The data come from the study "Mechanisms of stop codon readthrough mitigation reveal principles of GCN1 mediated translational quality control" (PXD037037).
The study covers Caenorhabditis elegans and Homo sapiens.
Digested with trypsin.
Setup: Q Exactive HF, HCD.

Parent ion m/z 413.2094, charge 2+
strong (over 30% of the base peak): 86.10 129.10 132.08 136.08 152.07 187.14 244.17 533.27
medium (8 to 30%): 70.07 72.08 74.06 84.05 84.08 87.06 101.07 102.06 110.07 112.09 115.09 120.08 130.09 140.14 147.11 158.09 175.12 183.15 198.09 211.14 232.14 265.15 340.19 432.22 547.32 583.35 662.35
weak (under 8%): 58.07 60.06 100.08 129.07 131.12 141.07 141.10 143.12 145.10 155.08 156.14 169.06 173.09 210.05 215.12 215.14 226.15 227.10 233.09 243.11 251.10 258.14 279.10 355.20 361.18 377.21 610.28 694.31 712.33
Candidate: YDAVTTR (high, 90%)
PTMs: none; Calculated mass: 824.4028 Da; Share of listed intensity explained: 19%; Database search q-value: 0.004; Precursor neutral mass: 824.404 Da; Order not shown by the fragments: A3-V4
Assignments: [(72.08, "imm V"), (74.06, "imm T"), (112.09, "imm R-NH3"), (136.08, "imm Y"), (158.09, "y1-NH3"), (175.12, "y1"), (251.10, "a2"), (279.10, "b2"), (377.21, "y3"), (547.32, "y5"), (662.35, "y6")]